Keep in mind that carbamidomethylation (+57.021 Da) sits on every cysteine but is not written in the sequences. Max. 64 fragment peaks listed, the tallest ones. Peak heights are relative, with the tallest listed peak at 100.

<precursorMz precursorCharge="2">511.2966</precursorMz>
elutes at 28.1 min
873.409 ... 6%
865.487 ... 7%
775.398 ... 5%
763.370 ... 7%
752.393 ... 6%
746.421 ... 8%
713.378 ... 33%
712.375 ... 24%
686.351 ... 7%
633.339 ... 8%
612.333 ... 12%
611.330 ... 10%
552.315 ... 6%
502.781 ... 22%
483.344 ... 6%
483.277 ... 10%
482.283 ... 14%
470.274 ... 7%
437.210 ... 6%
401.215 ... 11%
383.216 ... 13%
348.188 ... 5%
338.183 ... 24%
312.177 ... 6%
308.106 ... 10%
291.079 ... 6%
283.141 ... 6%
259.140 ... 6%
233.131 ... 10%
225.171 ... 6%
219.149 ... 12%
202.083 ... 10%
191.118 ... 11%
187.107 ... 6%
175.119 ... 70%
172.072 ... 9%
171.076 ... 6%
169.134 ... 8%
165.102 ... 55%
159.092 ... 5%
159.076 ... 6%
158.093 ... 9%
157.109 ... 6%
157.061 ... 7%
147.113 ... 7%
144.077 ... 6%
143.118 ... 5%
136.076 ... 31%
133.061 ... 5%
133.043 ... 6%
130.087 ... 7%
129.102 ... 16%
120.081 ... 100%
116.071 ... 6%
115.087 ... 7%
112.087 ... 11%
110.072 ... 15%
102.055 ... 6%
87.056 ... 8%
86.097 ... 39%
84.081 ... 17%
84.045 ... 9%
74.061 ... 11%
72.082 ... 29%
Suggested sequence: RIAEYLTR 99%
PTMs: none
Elemental formula: C45H76N14O13
Mass error: +6.9 ppm
Explained intensity: 30%
Order taken from the database: A3-E4
Peak annotations:
- 74.061: imm. T
- 84.045: imm. E-H2O
- 86.097: imm. L/I
- 102.055: imm. E
- 112.087: imm. R-NH3
- 136.076: imm. Y
- 157.109: y1-H2O+
- 158.093: y1-NH3+
- 175.119: y1+
- 259.140: y2-NH3+
- 470.274: b4+
- 502.781: precursor-NH3++
- 552.315: y4+
- 633.339: b5+
- 746.421: b6+
- 752.393: y6+
- 865.487: y7+

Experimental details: Taxon: Streptomyces peucetius subsp. caesius. For digestion, trypsin was used. Fragmentation was carried out by HCD, with Q Exactive HF as the instrument.